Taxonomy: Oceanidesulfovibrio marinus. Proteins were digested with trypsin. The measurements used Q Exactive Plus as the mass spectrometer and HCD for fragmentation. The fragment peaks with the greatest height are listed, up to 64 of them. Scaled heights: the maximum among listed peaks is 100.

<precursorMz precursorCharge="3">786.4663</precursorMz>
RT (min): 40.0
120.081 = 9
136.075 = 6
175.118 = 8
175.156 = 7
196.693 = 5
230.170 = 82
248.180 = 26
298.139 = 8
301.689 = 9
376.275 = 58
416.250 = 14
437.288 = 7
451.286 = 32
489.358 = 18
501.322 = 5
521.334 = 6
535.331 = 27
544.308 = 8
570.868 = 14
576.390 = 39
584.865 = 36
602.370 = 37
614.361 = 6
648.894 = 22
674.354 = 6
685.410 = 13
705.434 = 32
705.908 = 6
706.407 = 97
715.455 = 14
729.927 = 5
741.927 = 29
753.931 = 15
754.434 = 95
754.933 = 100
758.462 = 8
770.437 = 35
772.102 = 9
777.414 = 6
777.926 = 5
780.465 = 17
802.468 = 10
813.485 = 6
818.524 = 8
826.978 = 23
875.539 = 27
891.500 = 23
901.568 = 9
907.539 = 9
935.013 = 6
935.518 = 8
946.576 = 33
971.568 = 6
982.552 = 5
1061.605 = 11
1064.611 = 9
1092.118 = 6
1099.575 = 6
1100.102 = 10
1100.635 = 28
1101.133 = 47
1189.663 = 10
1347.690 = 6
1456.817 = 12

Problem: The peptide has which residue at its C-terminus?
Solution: Residue: lysine (K).

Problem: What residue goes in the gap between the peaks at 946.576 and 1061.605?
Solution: Spacing 115.029 -> aspartate (D), residue mass 115.027.

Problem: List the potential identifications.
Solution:
* [TMT6plex]-WQK[TMT6plex]PAVQDAGLESLK[TMT6plex]	secure, 99%

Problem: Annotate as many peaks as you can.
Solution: 230.17 is tag ion, 376.28 is y(1), 416.25 is b(1), 451.29 is b(3)^2, 489.36 is y(2), 535.33 is b(5)^2, 544.31 is b(2), 576.39 is y(3), 584.87 is b(6)^2, 648.89 is b(7)^2, 705.43 is y(4), 706.41 is b(8)^2, 741.93 is b(9)^2, 770.44 is b(10)^2, 780.47 is precursor-18^3, 818.52 is y(5), 826.98 is b(11)^2, 875.54 is y(6), 891.50 is b(12)^2, 901.57 is b(3), 907.54 is y(13)^2, 935.01 is b(13)^2, 935.52 is b(13)^2 13C, 946.58 is y(7), 971.57 is y(14)^2, 982.55 is b(14)-18^2, 1061.61 is y(8), 1189.66 is y(9), 1456.82 is y(12)